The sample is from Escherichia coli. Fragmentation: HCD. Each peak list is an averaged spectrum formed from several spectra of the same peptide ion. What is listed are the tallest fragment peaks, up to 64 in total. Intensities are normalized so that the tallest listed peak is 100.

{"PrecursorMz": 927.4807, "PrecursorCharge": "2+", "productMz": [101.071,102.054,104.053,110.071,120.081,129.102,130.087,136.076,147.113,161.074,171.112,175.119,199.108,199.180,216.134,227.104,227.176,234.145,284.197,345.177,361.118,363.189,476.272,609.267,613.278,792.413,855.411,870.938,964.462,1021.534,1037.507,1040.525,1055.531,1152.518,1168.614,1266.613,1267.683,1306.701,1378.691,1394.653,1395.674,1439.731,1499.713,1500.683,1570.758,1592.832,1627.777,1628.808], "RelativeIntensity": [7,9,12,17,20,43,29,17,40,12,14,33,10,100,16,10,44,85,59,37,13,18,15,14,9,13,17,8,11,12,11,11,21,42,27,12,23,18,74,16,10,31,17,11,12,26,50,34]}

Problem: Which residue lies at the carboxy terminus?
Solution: That is lysine (K).

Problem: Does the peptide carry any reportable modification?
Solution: Yes. Modification entry: a sodium ion in place of a proton on D13.

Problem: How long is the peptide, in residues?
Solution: A total of 17 residues.

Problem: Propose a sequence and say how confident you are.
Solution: {"ILGMGDVLSLIEDIESK and a sodium ion in place of a proton (+21.982 Da), position not fixed by the fragments": "99%"}

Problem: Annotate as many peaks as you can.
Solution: {"y1": 147.11, "y2": 234.15, "y3": 363.19, "y4": 476.27, "y5": 613.28, "y7": 855.41, "y9": 1055.53, "y10": 1168.61, "y11": 1267.68, "y13": 1439.73, "y14": 1570.76, "y15": 1627.78, "y16(2+)": 870.94, "b2": 227.18, "b3": 284.20, "b13": 1378.69, "y1-18": 129.10, "y1-17": 130.09, "y2-18": 216.13, "y3-18": 345.18, "y9-18": 1037.51, "a2": 199.18, "int(LG)": 171.11, "int(GMGD)": 361.12, "immonium E": 102.05, "immonium M": 104.05, "y15 iso1": 1628.81}